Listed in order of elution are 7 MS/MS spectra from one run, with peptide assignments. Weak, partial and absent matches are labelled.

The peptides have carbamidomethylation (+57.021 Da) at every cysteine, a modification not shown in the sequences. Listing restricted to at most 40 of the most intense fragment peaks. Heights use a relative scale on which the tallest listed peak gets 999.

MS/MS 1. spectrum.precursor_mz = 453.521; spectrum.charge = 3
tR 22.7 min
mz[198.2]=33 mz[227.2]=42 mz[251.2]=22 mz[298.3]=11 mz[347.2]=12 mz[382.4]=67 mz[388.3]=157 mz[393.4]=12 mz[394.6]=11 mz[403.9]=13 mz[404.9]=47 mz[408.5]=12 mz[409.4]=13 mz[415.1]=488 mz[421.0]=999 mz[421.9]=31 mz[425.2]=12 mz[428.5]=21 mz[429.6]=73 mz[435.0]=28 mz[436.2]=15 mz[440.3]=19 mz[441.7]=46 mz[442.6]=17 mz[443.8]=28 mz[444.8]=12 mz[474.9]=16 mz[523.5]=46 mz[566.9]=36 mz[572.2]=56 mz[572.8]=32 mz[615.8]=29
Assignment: KSPS[Phospho]ADS[Phospho]IHTR
Posterior probability: 0.40
Next best: KSPS[Phospho]ADSIHT[Phospho]R 0.30; KS[Phospho]PSADS[Phospho]IHTR 0.15; KS[Phospho]PSADSIHT[Phospho]R 0.10
Organism: Mus musculus
Peaks accounted for for the first candidate:
mz[198.2]=33[none] mz[227.2]=42[b5-H3PO4++] mz[251.2]=22[none] mz[298.3]=11[none] mz[347.2]=12[none] mz[382.4]=67[none] mz[388.3]=157[none] mz[393.4]=12[none] mz[394.6]=11[none] mz[403.9]=13[none] mz[404.9]=47[none] mz[408.5]=12[none] mz[409.4]=13[none] mz[415.1]=488[none] mz[421.0]=999[precursor-H3PO4+++] mz[421.9]=31[none] mz[425.2]=12[none] mz[428.5]=21[none] mz[429.6]=73[none] mz[435.0]=28[none] mz[436.2]=15[none] mz[440.3]=19[none] mz[441.7]=46[none] mz[442.6]=17[none] mz[443.8]=28[none] mz[444.8]=12[none] mz[474.9]=16[none] mz[523.5]=46[none] mz[566.9]=36[y10-H3PO4++] mz[572.2]=56[y9++] mz[572.8]=32[none] mz[615.8]=29[y10++]

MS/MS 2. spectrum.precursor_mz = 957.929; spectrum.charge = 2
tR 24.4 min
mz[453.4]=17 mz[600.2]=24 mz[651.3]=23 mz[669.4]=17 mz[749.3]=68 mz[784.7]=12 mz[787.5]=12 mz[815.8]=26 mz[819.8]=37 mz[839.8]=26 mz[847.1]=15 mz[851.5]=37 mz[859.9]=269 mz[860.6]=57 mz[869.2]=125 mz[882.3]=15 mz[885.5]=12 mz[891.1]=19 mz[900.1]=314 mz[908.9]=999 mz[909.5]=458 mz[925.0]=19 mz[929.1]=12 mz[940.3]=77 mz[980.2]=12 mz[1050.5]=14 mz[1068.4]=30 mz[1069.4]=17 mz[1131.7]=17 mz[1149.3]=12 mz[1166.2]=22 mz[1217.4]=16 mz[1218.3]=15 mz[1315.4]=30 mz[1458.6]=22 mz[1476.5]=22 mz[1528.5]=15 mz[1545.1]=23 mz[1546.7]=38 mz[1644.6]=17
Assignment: SVGKVEPSSQS[Phospho]PGRS[Phospho]PR
Posterior probability: 0.55
Next best: SVGKVEPSS[Phospho]QSPGRS[Phospho]PR 0.20; SVGKVEPS[Phospho]SQSPGRS[Phospho]PR 0.10
Organism: Mus musculus
Peaks accounted for for the first candidate:
mz[453.4]=17[none] mz[600.2]=24[b6] mz[651.3]=23[y6-H3PO4] mz[669.4]=17[none] mz[749.3]=68[y6] mz[784.7]=12[none] mz[787.5]=12[none] mz[815.8]=26[y15-H3PO4++] mz[819.8]=37[none] mz[839.8]=26[none] mz[847.1]=15[none] mz[851.5]=37[none] mz[859.9]=269[none] mz[860.6]=57[none] mz[869.2]=125[none] mz[882.3]=15[none] mz[885.5]=12[none] mz[891.1]=19[none] mz[900.1]=314[none] mz[908.9]=999[precursor-H3PO4++] mz[909.5]=458[none] mz[925.0]=19[none] mz[929.1]=12[none] mz[940.3]=77[none] mz[980.2]=12[none] mz[1050.5]=14[none] mz[1068.4]=30[b11-H3PO4] mz[1069.4]=17[b11-H3PO4 isotope] mz[1131.7]=17[none] mz[1149.3]=12[none] mz[1166.2]=22[b11] mz[1217.4]=16[y11-H3PO4] mz[1218.3]=15[none] mz[1315.4]=30[y11] mz[1458.6]=22[b14-H2O] mz[1476.5]=22[b14] mz[1528.5]=15[none] mz[1545.1]=23[none] mz[1546.7]=38[none] mz[1644.6]=17[none]

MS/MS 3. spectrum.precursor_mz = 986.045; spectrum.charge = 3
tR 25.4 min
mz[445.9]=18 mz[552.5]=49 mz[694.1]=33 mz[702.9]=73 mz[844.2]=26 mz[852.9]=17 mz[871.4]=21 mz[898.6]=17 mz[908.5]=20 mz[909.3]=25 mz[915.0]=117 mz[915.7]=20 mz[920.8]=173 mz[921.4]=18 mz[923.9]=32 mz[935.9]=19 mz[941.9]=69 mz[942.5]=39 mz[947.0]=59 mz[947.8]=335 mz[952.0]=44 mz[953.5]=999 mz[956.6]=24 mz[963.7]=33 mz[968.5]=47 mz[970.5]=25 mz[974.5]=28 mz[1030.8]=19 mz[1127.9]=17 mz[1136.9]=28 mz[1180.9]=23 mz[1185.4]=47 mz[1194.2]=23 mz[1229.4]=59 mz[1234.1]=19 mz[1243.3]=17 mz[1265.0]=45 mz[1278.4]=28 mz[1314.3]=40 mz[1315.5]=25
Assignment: NNTAADT[Phospho]EDEES[Phospho]DGEDRGGGTSGSLRR
Posterior probability: 0.80
Next best: NNTAADT[Phospho]EDEESDGEDRGGGTSGS[Phospho]LRR 0.05; NNTAADT[Phospho]EDEESDGEDRGGGTS[Phospho]GSLRR 0.05
Organism: Mus musculus
Peaks accounted for for the first candidate:
mz[445.9]=18[none] mz[552.5]=49[y11++] mz[694.1]=33[none] mz[702.9]=73[y14++] mz[844.2]=26[none] mz[852.9]=17[none] mz[871.4]=21[none] mz[898.6]=17[none] mz[908.5]=20[y17++] mz[909.3]=25[none] mz[915.0]=117[none] mz[915.7]=20[none] mz[920.8]=173[none] mz[921.4]=18[none] mz[923.9]=32[y18-H3PO4++] mz[935.9]=19[none] mz[941.9]=69[none] mz[942.5]=39[none] mz[947.0]=59[none] mz[947.8]=335[y10 or y26+++] mz[952.0]=44[none] mz[953.5]=999[precursor-H3PO4+++] mz[956.6]=24[b17-H3PO4++] mz[963.7]=33[none] mz[968.5]=47[none] mz[970.5]=25[none] mz[974.5]=28[none] mz[1030.8]=19[none] mz[1127.9]=17[none] mz[1136.9]=28[none] mz[1180.9]=23[none] mz[1185.4]=47[none] mz[1194.2]=23[y22-H3PO4++] mz[1229.4]=59[y23-H3PO4++] mz[1234.1]=19[none] mz[1243.3]=17[none] mz[1265.0]=45[none] mz[1278.4]=28[y23++] mz[1314.3]=40[y24++] mz[1315.5]=25[none]

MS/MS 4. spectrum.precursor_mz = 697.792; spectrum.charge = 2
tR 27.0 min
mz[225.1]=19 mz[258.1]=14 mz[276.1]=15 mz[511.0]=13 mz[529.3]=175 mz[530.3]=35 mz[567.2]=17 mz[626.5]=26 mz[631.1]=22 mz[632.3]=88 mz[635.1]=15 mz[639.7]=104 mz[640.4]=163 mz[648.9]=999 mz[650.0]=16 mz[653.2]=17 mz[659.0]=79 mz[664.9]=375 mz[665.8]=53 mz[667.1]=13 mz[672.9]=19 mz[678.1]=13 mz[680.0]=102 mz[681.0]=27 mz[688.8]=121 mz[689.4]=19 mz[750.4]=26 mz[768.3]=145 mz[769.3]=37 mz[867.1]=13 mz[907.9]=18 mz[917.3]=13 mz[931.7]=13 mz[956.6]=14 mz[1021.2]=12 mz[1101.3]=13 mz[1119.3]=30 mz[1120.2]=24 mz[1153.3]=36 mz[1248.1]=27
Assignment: HSCNSLS[Phospho]PGVEK
Posterior probability: 0.70
Next best: HSCNS[Phospho]LSPGVEK 0.15
Organism: Mus musculus
Peaks accounted for for the first candidate:
mz[225.1]=19[none] mz[258.1]=14[none] mz[276.1]=15[y2] mz[511.0]=13[none] mz[529.3]=175[y5] mz[530.3]=35[y5 isotope] mz[567.2]=17[none] mz[626.5]=26[none] mz[631.1]=22[none] mz[632.3]=88[none] mz[635.1]=15[none] mz[639.7]=104[none] mz[640.4]=163[none] mz[648.9]=999[precursor-H3PO4++] mz[650.0]=16[none] mz[653.2]=17[none] mz[659.0]=79[none] mz[664.9]=375[none] mz[665.8]=53[none] mz[667.1]=13[none] mz[672.9]=19[none] mz[678.1]=13[none] mz[680.0]=102[none] mz[681.0]=27[none] mz[688.8]=121[precursor-H2O++] mz[689.4]=19[none] mz[750.4]=26[none] mz[768.3]=145[b7-H3PO4] mz[769.3]=37[b7-H3PO4 isotope] mz[867.1]=13[none] mz[907.9]=18[none] mz[917.3]=13[none] mz[931.7]=13[none] mz[956.6]=14[none] mz[1021.2]=12[none] mz[1101.3]=13[none] mz[1119.3]=30[b10] mz[1120.2]=24[b10 isotope] mz[1153.3]=36[y10-NH3] mz[1248.1]=27[none]

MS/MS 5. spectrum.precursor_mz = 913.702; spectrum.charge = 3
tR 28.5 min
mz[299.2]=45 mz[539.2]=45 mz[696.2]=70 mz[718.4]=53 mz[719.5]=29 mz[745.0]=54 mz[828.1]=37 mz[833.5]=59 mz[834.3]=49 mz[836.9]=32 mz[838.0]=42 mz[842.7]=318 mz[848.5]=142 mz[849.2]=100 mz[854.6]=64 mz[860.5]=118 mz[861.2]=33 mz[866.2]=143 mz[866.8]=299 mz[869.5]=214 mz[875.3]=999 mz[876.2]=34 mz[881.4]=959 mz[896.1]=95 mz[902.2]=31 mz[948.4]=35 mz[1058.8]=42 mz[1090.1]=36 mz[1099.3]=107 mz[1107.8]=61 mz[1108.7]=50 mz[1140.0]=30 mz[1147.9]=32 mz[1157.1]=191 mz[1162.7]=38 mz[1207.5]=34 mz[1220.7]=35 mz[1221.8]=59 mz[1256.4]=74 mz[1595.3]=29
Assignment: NLAKPGVTSTS[Phospho]DS[Phospho]EDEDDQEGEKK
Posterior probability: 0.40
Next best: NLAKPGVTS[Phospho]TSDS[Phospho]EDEDDQEGEKK 0.20; NLAKPGVT[Phospho]STSDS[Phospho]EDEDDQEGEKK 0.10; NLAKPGVTST[Phospho]SDS[Phospho]EDEDDQEGEKK 0.05
Peaks accounted for for the first candidate:
mz[299.2]=45[b3] mz[539.2]=45[y9++] mz[696.2]=70[y12-H3PO4++] mz[718.4]=53[y6] mz[719.5]=29[y6 isotope] mz[745.0]=54[y12++] mz[828.1]=37[none] mz[833.5]=59[y7] mz[834.3]=49[none] mz[836.9]=32[y14-H3PO4++] mz[838.0]=42[none] mz[842.7]=318[none] mz[848.5]=142[none] mz[849.2]=100[none] mz[854.6]=64[none] mz[860.5]=118[none] mz[861.2]=33[none] mz[866.2]=143[none] mz[866.8]=299[none] mz[869.5]=214[none] mz[875.3]=999[none] mz[876.2]=34[none] mz[881.4]=959[precursor-H3PO4+++] mz[896.1]=95[b16++] mz[902.2]=31[none] mz[948.4]=35[y8] mz[1058.8]=42[none] mz[1090.1]=36[none] mz[1099.3]=107[y19-H2O++] mz[1107.8]=61[y20-H3PO4++] mz[1108.7]=50[none] mz[1140.0]=30[b20++] mz[1147.9]=32[y20-H2O++] mz[1157.1]=191[y20++] mz[1162.7]=38[none] mz[1207.5]=34[y22-H3PO4++] mz[1220.7]=35[none] mz[1221.8]=59[none] mz[1256.4]=74[y22++] mz[1595.3]=29[none]

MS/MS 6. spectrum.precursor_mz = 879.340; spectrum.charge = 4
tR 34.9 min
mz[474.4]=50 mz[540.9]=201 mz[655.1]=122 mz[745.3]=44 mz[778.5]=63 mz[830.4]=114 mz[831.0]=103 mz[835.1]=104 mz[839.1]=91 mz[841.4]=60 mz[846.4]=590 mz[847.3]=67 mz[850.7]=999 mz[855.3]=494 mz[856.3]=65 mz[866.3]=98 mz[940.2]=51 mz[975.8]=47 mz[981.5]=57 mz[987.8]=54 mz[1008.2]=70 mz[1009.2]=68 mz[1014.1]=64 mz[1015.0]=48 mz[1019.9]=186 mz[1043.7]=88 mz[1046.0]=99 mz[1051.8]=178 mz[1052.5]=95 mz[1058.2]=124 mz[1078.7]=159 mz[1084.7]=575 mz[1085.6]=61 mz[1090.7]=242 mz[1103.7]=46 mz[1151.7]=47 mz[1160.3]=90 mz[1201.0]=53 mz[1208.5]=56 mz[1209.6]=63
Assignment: EGEAAGGDHETES[Phospho]TS[Phospho]DKETDIDDRYGDLDAR
Posterior probability: 0.15
Next best: EGEAAGGDHETES[Phospho]TSDKET[Phospho]DIDDRYGDLDAR 0.15; EGEAAGGDHETESTS[Phospho]DKET[Phospho]DIDDRYGDLDAR 0.10; EGEAAGGDHET[Phospho]ESTS[Phospho]DKETDIDDRYGDLDAR 0.10
Peaks accounted for for the first candidate:
mz[474.4]=50[y4] mz[540.9]=201[y9++] mz[655.1]=122[y11++] mz[745.3]=44[none] mz[778.5]=63[none] mz[830.4]=114[none] mz[831.0]=103[none] mz[835.1]=104[none] mz[839.1]=91[none] mz[841.4]=60[none] mz[846.4]=590[none] mz[847.3]=67[none] mz[850.7]=999[b23+++] mz[855.3]=494[precursor-H3PO4++++] mz[856.3]=65[none] mz[866.3]=98[none] mz[940.2]=51[none] mz[975.8]=47[none] mz[981.5]=57[none] mz[987.8]=54[none] mz[1008.2]=70[none] mz[1009.2]=68[none] mz[1014.1]=64[none] mz[1015.0]=48[none] mz[1019.9]=186[y26+++] mz[1043.7]=88[y27+++] mz[1046.0]=99[none] mz[1051.8]=178[none] mz[1052.5]=95[none] mz[1058.2]=124[none] mz[1078.7]=159[none] mz[1084.7]=575[none] mz[1085.6]=61[none] mz[1090.7]=242[b29+++] mz[1103.7]=46[none] mz[1151.7]=47[none] mz[1160.3]=90[b21++] mz[1201.0]=53[none] mz[1208.5]=56[none] mz[1209.6]=63[none]

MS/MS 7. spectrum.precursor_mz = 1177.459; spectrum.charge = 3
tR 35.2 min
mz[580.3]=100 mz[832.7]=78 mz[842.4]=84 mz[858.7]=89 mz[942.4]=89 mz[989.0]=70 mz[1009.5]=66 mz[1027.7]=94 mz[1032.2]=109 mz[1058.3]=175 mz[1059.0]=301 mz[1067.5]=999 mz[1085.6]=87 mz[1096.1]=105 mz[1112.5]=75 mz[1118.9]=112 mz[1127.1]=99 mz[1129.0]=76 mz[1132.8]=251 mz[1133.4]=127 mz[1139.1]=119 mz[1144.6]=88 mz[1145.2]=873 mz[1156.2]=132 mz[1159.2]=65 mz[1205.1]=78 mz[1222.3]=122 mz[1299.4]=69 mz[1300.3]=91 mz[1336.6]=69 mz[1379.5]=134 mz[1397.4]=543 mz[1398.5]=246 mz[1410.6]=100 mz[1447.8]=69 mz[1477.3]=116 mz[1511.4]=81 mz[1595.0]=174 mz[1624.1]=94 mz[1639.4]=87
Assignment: KRS[Phospho]DCDSEEMEAESGTGLAPGSS[Phospho]PSQCSVSPK
Posterior probability: 0.15
Next best: KRSDCDS[Phospho]EEMEAESGTGLAPGSS[Phospho]PSQCSVSPK 0.15; KRSDCDSEEMEAES[Phospho]GTGLAPGSS[Phospho]PSQCSVSPK 0.10; KRS[Phospho]DCDSEEMEAESGTGLAPGSSPSQCSVS[Phospho]PK 0.10
Peaks accounted for for the first candidate:
mz[580.3]=100[none] mz[832.7]=78[none] mz[842.4]=84[none] mz[858.7]=89[none] mz[942.4]=89[y19++] mz[989.0]=70[none] mz[1009.5]=66[none] mz[1027.7]=94[none] mz[1032.2]=109[b18++] mz[1058.3]=175[none] mz[1059.0]=301[none] mz[1067.5]=999[b19++ or b29+++] mz[1085.6]=87[none] mz[1096.1]=105[none] mz[1112.5]=75[none] mz[1118.9]=112[none] mz[1127.1]=99[none] mz[1129.0]=76[none] mz[1132.8]=251[none] mz[1133.4]=127[none] mz[1139.1]=119[b22-H3PO4++] mz[1144.6]=88[none] mz[1145.2]=873[none] mz[1156.2]=132[y10] mz[1159.2]=65[a9] mz[1205.1]=78[none] mz[1222.3]=122[b23-H3PO4++] mz[1299.4]=69[y13-H3PO4] mz[1300.3]=91[y12] mz[1336.6]=69[none] mz[1379.5]=134[y13-H2O] mz[1397.4]=543[y13] mz[1398.5]=246[y13 isotope] mz[1410.6]=100[none] mz[1447.8]=69[none] mz[1477.3]=116[none] mz[1511.4]=81[none] mz[1595.0]=174[b30-H3PO4++] mz[1624.1]=94[none] mz[1639.4]=87[none]

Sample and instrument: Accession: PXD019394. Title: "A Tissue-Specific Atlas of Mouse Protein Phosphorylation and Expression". Material from Mus musculus was analysed. Experimental condition: run type: fraction series; material: testis; extract: phosphopeptides, SCX-IMAC enrichment; fraction: 11. The enzyme used for digestion was trypsin. Fragmentation was carried out by CID, with LTQ Orbitrap as the instrument. Low-resolution MS/MS; allow 0.5 m/z on fragment masses.